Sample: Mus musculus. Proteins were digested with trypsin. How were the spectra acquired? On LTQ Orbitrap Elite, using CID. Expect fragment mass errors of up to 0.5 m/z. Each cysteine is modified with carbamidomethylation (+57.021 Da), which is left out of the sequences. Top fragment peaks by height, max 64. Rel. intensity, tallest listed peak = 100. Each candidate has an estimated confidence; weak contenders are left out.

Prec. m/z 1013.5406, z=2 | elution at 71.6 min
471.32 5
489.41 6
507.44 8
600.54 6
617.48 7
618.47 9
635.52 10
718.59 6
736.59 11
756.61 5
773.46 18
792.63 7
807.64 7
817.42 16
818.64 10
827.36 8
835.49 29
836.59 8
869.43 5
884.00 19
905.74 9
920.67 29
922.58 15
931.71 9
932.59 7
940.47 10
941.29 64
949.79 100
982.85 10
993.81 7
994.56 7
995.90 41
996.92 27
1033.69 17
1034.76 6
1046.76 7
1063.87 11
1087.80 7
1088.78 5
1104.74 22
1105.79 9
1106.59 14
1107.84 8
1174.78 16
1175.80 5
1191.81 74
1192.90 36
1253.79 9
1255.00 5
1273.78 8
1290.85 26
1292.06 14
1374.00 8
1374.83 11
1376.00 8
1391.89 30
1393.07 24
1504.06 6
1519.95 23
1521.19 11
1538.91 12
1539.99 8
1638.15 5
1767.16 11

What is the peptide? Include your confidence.
KGSSFQTVSALFRENLNK (prob. 99%)

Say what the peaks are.
773.46 -> y6; 920.67 -> y7; 1033.69 -> y8; 1104.74 -> y9; 1191.81 -> y10; 1290.85 -> y11; 1391.89 -> y12; 1519.95 -> y13; 949.79 -> y17++; 507.44 -> b5; 635.52 -> b6; 736.59 -> b7; 835.49 -> b8; 922.58 -> b9; 1106.59 -> b11; 1253.79 -> b12; 1538.91 -> b14; 471.32 -> y4-NH3; 600.54 -> y5-NH3; 756.61 -> y6-NH3; 1087.80 -> y9-NH3; 1174.78 -> y10-NH3; 1273.78 -> y11-NH3; 1374.83 -> y12-NH3; 489.41 -> b5-H2O; 618.47 -> b6-NH3; 718.59 -> b7-H2O; 817.42 -> b8-H2O; 807.64 -> a8; 836.59 -> b8 13C; 1034.76 -> y8 13C; 1105.79 -> y9 13C; 1175.80 -> y10-NH3 13C; 1192.90 -> y10 13C; 1376.00 -> y12-NH3 13C; 1393.07 -> y12 13C; 1539.99 -> b14 13C